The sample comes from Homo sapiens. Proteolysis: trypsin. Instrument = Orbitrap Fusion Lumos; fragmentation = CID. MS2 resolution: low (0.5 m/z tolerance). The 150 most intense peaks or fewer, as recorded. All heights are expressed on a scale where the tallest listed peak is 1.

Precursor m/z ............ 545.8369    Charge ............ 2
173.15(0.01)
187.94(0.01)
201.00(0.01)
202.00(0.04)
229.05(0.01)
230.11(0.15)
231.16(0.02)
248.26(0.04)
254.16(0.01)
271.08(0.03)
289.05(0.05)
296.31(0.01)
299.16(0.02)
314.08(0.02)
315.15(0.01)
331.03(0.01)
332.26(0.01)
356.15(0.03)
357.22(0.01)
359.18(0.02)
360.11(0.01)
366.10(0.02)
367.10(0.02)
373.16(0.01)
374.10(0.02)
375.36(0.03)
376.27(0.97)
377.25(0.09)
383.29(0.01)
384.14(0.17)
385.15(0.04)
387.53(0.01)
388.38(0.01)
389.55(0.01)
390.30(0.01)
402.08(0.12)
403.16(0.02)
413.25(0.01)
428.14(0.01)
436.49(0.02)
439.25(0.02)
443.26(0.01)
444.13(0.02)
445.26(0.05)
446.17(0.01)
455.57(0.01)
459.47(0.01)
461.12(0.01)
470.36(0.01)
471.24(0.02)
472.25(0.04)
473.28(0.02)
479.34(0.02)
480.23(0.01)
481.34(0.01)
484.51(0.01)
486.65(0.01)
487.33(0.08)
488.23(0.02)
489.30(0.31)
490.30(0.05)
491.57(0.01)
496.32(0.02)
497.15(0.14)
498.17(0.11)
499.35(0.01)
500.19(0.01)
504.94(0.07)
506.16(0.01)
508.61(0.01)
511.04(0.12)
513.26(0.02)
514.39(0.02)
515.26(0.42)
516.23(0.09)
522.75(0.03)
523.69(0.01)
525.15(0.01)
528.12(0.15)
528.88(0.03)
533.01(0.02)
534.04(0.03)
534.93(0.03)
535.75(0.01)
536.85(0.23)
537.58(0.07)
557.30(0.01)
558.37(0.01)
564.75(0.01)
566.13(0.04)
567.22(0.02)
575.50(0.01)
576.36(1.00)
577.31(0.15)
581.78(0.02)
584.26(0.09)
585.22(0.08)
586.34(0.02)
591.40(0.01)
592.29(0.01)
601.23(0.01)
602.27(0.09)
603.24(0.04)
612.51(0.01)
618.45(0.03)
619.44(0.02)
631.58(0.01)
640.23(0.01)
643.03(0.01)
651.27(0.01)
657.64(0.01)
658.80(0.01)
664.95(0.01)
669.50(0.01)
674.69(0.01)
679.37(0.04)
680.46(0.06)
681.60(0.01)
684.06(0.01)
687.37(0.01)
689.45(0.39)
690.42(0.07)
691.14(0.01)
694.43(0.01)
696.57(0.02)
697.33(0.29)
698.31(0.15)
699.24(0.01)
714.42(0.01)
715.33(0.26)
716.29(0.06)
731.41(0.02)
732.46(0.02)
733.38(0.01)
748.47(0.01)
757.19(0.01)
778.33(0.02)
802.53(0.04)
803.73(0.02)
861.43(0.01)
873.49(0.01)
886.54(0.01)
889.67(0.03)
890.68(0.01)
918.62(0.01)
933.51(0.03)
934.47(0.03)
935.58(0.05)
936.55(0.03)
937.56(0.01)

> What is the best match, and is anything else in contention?
SNSLISIK[TMT6plex] (confidence 99%)

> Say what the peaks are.
202.00 is b2 | 271.08 is b3-H2O | 289.05 is b3 | 359.18 is y1-NH3 | 376.27 is y1 | 377.25 is y1 13C | 384.14 is b4-H2O | 402.08 is b4 | 403.16 is b4 13C | 445.26 is y6++ | 472.25 is y2-NH3 | 473.28 is y2-NH3 13C | 489.30 is y2 | 490.30 is y2 13C | 497.15 is b5-H2O | 515.26 is b5 | 516.23 is b5 13C | 536.85 is p-H2O++ | 576.36 is y3 | 577.31 is y3 13C | 584.26 is b6-H2O | 602.27 is b6 | 603.24 is b6 13C | 689.45 is y4 | 690.42 is y4 13C | 697.33 is b7-H2O | 715.33 is b7 | 716.29 is b7 13C | 802.53 is y5

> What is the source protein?
U5 small nuclear ribonucleoprotein 200 kDa helicase (SNRNP200, O75643), residues 2073 to 2080.